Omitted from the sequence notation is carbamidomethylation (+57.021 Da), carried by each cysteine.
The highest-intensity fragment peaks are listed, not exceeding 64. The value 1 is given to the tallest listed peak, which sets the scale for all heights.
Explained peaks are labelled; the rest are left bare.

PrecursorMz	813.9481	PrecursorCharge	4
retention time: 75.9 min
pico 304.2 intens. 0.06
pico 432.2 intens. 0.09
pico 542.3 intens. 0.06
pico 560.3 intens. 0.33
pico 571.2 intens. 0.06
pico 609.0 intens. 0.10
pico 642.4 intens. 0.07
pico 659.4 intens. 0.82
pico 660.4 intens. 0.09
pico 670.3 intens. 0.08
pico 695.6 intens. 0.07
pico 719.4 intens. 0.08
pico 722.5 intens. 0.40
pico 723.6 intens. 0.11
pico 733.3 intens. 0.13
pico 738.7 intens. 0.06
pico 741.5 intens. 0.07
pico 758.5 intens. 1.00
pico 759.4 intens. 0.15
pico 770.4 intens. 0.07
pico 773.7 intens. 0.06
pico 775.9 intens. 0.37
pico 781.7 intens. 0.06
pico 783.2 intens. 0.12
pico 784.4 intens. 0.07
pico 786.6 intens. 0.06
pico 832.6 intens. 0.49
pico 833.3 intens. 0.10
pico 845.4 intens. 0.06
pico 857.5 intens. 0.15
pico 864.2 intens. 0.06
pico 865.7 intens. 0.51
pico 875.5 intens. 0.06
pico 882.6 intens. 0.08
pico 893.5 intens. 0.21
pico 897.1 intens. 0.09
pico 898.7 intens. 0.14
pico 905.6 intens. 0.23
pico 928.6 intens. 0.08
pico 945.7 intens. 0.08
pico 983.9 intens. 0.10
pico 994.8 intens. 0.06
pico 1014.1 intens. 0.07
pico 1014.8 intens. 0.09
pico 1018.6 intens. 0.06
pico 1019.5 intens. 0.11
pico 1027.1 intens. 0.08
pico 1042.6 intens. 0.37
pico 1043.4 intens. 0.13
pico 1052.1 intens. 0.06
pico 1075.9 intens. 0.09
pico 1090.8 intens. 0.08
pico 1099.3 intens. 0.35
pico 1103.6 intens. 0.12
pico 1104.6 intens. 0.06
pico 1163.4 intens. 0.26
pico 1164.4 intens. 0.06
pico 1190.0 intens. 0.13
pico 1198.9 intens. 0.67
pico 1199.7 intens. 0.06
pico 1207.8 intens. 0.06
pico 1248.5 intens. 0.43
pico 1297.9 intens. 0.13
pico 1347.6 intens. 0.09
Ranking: no peptide assigned
Neutral mass: 3251.763 Da

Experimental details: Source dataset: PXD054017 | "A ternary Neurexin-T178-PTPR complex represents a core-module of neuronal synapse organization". The study covers Mus musculus and Rattus norvegicus. Sample conditions: material: brain membrane fraction; genotype: NRX3 knockout; treatment: affinity purification with anti-NRX3; method: Orbitrap Elite, CID top10. Enzymatic digestion was performed using trypsin. Fragmentation: CID. Fragments were measured at unit resolution, so match them within 0.5 m/z.